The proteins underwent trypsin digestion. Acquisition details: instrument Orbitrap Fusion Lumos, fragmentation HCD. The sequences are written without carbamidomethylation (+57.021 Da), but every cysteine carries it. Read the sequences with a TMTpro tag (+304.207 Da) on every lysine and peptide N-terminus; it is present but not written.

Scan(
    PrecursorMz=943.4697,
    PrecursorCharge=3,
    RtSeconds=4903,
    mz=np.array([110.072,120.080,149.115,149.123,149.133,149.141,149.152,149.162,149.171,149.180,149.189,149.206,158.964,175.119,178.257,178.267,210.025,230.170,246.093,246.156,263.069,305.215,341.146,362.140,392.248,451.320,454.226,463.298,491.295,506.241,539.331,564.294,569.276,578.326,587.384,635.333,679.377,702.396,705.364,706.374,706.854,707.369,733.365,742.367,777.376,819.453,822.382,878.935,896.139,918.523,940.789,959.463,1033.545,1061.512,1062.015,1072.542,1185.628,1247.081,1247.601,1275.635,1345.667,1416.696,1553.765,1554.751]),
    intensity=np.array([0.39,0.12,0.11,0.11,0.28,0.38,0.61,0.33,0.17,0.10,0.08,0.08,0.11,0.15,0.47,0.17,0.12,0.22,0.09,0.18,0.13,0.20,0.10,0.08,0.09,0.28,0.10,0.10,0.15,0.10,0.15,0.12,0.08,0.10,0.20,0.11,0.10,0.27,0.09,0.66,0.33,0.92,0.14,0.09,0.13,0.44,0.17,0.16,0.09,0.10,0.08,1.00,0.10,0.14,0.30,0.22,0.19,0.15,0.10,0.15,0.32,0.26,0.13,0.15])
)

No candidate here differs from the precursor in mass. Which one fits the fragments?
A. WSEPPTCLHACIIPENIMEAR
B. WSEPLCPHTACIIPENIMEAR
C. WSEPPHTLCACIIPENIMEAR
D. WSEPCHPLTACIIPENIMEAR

The answer is A.

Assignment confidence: 99%
Assigned peaks:
mz,ion
175.119,y1
246.156,y2
506.241,y4
733.365,y6
959.463,y8
1072.542,y9
1185.628,y10
1345.667,y11
1416.696,y12
1553.765,y13
777.376,y13++
1061.512,y18++
491.295,b1
578.326,b2
707.369,b3
1275.635,b8
706.854,b9++
742.367,b10++
822.382,b11++
878.935,b12++
463.298,a1
679.377,a3
341.146,int. PEN
454.226,int. IPEN
569.276,int. PPTCL
110.072,immonium H
305.215,tag ion
1062.015,y18++ 13C